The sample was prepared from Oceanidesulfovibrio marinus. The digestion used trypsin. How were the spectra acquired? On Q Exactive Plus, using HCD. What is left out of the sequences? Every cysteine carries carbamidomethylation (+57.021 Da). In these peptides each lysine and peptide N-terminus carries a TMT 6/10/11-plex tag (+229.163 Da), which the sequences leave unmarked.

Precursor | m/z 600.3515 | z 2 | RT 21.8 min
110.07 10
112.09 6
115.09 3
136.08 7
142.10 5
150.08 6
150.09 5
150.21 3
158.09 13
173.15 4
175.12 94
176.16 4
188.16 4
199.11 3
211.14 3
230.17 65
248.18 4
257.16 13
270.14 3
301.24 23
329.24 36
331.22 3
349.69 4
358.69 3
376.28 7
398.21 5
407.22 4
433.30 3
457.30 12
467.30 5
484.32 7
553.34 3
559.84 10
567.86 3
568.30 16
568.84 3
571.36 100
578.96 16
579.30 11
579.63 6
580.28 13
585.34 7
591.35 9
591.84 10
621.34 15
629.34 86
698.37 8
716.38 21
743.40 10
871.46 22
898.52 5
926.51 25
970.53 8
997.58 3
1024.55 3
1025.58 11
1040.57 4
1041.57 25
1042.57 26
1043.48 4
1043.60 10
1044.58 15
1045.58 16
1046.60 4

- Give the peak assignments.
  {"y(1)+": 175.12, "y(4)+": 484.32, "y(5)+": 571.36, "y(7)+": 743.40, "y(8)+": 871.46, "b(1)+": 329.24, "b(2)+": 457.30, "b(4)+": 629.34, "b(5)+": 716.38, "b(7)+": 926.51, "b(8)+": 1025.58, "y(1)-NH3+": 158.09, "y(2)-NH3+": 257.16, "y(4)-NH3+": 467.30, "y(5)-H2O+": 553.34, "b(5)-H2O+": 698.37, "a(1)+": 301.24, "a(7)+": 898.52, "a(8)+": 997.58, "p-H2O++": 591.35, "PL internal": 211.14, "Imm-R-NH3": 112.09, "intact tag": 230.17}

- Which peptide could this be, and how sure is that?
  VQGDSPLVR
Confidence: firm

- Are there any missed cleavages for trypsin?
  Missed sites: 0.

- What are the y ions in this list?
  y1, y4, y5, y7 and y8.

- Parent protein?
  Type VI secretion system ATPase TssH (clpV, A0A6P1ZHG3), residues 549 to 557.